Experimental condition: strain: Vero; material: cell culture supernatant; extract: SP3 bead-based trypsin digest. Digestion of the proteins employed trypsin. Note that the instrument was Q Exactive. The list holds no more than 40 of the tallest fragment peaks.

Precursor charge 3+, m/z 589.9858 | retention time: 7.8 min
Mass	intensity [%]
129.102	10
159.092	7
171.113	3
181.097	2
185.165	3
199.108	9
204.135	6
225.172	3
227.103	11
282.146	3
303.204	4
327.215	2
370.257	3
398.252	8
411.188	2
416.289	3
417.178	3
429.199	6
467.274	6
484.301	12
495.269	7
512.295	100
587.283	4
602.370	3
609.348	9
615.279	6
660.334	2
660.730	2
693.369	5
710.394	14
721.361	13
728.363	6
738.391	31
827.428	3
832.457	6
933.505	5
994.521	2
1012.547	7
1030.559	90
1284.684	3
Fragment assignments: 512.295 is b5, 1030.559 is y9, 738.391 is b7, 710.394 is a7, 484.301 is a5, 227.103 is PE internal, 129.102 is y1-H2O, 199.108 is PT internal, 609.348 is b6, 398.252 is b4, 1012.547 is y9-H2O, 159.092 is imm(W), 495.269 is b5-NH3, 429.199 is EPTT internal, 832.457 is y7, 728.363 is PTTEWI internal, 204.135 is y2, 615.279 is PTTEW internal, 933.505 is y8, 303.204 is y3, 602.370 is y5, 370.257 is a4, 171.113 is LG internal, 417.178 is TEW internal, 416.289 is y4, 327.215 is b3, 181.097 is PT-H2O internal
Possible peptides:
* RLGANPEPTTEWIVGK 0.99
Modified residues: none | Theoretical neutral mass: 1766.9315 Da | Error: +2.3 ppm | Bonds covered: 11 of 15 | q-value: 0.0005 | Precursor neutral mass: 1766.936 Da